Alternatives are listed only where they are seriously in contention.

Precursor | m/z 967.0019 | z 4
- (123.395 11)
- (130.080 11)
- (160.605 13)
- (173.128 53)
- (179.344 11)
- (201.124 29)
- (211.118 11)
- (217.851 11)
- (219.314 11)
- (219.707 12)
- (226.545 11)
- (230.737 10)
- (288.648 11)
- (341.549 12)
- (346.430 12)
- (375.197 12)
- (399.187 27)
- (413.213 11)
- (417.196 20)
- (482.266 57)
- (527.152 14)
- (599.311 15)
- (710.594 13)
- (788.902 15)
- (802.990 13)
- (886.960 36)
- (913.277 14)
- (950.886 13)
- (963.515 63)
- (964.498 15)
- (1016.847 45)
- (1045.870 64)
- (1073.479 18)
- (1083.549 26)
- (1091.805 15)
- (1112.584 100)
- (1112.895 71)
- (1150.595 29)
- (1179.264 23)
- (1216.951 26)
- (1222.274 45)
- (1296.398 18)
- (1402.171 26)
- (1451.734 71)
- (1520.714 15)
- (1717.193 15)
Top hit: SIESISLSFPKPC[Carbamidomethyl]SDFVVVPVHETFVPIGLTSYGR
Probability correct: 90%
Organism: Schizosaccharomyces pombe; Order taken from the database: S1-I2, P10-V19, P20-V21, H22-F25, P27-R35
Assignments:
- (123.395 11) unassigned
- (130.080 11) unassigned
- (160.605 13) unassigned
- (173.128 53) a2
- (179.344 11) unassigned
- (201.124 29) b2
- (211.118 11) unassigned
- (217.851 11) unassigned
- (219.314 11) unassigned
- (219.707 12) unassigned
- (226.545 11) unassigned
- (230.737 10) unassigned
- (288.648 11) unassigned
- (341.549 12) unassigned
- (346.430 12) unassigned
- (375.197 12) unassigned
- (399.187 27) b4-H2O
- (413.213 11) unassigned
- (417.196 20) b4
- (482.266 57) y9 2+
- (527.152 14) unassigned
- (599.311 15) b6-H2O
- (710.594 13) unassigned
- (788.902 15) y14 2+
- (802.990 13) unassigned
- (886.960 36) y16 2+
- (913.277 14) unassigned
- (950.886 13) unassigned
- (963.515 63) y9
- (964.498 15) b9
- (1016.847 45) y27 3+
- (1045.870 64) y28 3+
- (1073.479 18) unassigned
- (1083.549 26) y29 3+
- (1091.805 15) unassigned
- (1112.584 100) y30 3+
- (1112.895 71) unassigned
- (1150.595 29) unassigned
- (1179.264 23) y32 3+
- (1216.951 26) unassigned
- (1222.274 45) y33 3+
- (1296.398 18) unassigned
- (1402.171 26) b25 2+
- (1451.734 71) b26 2+
- (1520.714 15) unassigned
- (1717.193 15) unassigned

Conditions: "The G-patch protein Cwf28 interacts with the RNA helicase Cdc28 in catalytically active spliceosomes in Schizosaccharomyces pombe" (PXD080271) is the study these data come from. Sample: Schizosaccharomyces pombe. The sample: strain: h- cwf28-TAP::KanMX4; genotype: Cwf28 C-terminally TAP-tagged; material: tandem affinity purification eluate from cells; treatment: bait: Cwf28-TAP; medium: YE + 5S, 32 °C; extract: tandem affinity purification, tryptic digest. Proteins were subjected to digestion with trypsin. Spectra were acquired by HCD fragmentation; the instrument was LTQ Orbitrap Elite.